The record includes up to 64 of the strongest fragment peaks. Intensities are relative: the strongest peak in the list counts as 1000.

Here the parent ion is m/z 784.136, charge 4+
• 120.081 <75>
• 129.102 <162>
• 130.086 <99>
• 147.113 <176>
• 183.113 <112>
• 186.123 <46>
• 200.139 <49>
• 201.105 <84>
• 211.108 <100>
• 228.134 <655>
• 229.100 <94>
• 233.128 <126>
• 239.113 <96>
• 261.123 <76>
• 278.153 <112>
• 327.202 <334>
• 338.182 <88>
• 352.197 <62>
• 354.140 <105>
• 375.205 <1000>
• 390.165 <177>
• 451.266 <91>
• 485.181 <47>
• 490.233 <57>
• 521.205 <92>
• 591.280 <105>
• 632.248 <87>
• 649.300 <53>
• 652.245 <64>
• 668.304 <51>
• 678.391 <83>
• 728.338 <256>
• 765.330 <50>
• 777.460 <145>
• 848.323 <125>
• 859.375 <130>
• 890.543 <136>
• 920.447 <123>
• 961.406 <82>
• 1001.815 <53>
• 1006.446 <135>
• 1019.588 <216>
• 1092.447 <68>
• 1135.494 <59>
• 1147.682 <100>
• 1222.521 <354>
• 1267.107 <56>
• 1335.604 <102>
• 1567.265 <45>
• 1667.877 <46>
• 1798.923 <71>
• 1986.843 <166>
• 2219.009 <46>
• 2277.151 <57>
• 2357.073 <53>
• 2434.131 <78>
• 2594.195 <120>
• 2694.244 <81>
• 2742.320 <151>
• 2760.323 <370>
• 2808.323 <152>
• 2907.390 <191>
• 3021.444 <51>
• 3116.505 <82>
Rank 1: LNVLTHVLEKPYEMMISEFMHTDPMK
Conf.: 99%
Other possibilities: nothing close
Modified residues: none
Molecular formula: C140H221N33O40S4
Monoisotopic mass: 3132.5156 Da
Explained intensity: 75%
Bond coverage: 20 of 25
Measured neutral mass: 3132.515 Da
Residues the ladder does not order: L1-N2, T5-H6, P11-M14
Fragment ions:
- 120.081: immonium F
- 129.102: y(1)-H2O
- 130.086: y(1)-NH3
- 147.113: y(1)
- 200.139: a(2)
- 201.105: internal PM-CO
- 211.108: b(2)-NH3
- 228.134: b(2)
- 229.100: internal PM
- 239.113: internal TH
- 261.123: y(2)-NH3
- 278.153: y(2)
- 327.202: b(3)
- 338.182: internal THV
- 352.197: internal LTH
- 354.140: internal HTD
- 375.205: y(3)
- 390.165: internal PYE
- 451.266: internal VLTH
- 485.181: internal MHTD
- 490.233: y(4)
- 521.205: internal PYEM
- 591.280: y(5)
- 652.245: internal PYEMM
- 668.304: y(11)^2+
- 678.391: b(6)
- 728.338: y(6)
- 765.330: internal PYEMMI
- 777.460: b(7)
- 859.375: y(7)
- 890.543: b(8)
- 920.447: b(23)^3+
- 1006.446: y(8)
- 1019.588: b(9)
- 1135.494: y(9)
- 1147.682: b(10)
- 1222.521: y(10)
- 1335.604: y(11)
- 1567.265: prec^2+
- 1667.877: b(14)
- 1798.923: b(15)
- 1986.843: y(16)
- 2357.073: y(19)
- 2694.244: y(22)

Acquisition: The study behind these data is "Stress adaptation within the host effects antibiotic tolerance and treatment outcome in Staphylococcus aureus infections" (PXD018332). Taxon: Staphylococcus aureus. Conditions of this sample: extract: insoluble protein fraction, trypsin digest. The protease here was trypsin. The mass spectrometer used for acquisition was Q Exactive.